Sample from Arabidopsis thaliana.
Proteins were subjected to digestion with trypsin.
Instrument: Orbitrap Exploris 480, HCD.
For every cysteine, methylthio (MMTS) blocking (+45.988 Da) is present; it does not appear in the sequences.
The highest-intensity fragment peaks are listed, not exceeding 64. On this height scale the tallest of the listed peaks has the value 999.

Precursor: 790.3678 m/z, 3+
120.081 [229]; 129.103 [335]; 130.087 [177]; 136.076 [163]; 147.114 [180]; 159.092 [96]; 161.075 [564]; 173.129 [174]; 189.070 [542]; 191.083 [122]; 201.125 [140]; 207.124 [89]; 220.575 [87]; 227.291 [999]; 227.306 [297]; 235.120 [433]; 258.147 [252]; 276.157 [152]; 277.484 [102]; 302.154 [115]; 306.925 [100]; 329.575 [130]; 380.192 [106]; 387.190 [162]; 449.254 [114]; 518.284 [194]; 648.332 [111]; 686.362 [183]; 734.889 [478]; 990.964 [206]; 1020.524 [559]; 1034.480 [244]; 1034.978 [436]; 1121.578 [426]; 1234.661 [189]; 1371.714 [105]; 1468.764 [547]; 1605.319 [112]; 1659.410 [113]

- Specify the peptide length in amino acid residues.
  20 residues.

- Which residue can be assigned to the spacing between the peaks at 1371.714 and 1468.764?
  A difference of 97.050 is observed; it matches proline (P), residue mass 97.053.

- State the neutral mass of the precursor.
  With 1.00728 as the proton mass, (m/z − 1.00728) × 3 = 2368.082 Da.

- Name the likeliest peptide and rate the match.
  GMISSCFEPHLTPYIELEEK
Match probability: 99%
Competing matches: none found

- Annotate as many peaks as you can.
  161.075 is a2, 1020.524 is y8, 1468.764 is y12, 189.070 is b2, 734.889 is y12(2+), 1034.978 is y17(2+) iso1, 235.120 is int(PH), 1121.578 is y9, 129.103 is y1-H2O, 258.147 is y2-H2O, 1034.480 is y17(2+), 120.081 is immonium F, 990.964 is y16(2+), 518.284 is y4, 1234.661 is y10, 686.362 is y11(2+), 147.114 is y1, 130.087 is y1-NH3, 173.129 is int(IS-CO), 136.076 is immonium Y, 387.190 is y3-H2O, 276.157 is y2, 201.125 is int(IS), 302.154 is b3, 449.254 is int(PHLT), 1371.714 is y11, 207.124 is int(PH-CO)

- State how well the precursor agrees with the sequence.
  The deviation from the calculated m/z of 790.3669 is +1.1 ppm.

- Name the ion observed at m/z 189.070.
  m/z 189.070 is b2: the first 2 residues (GM), charge 1+.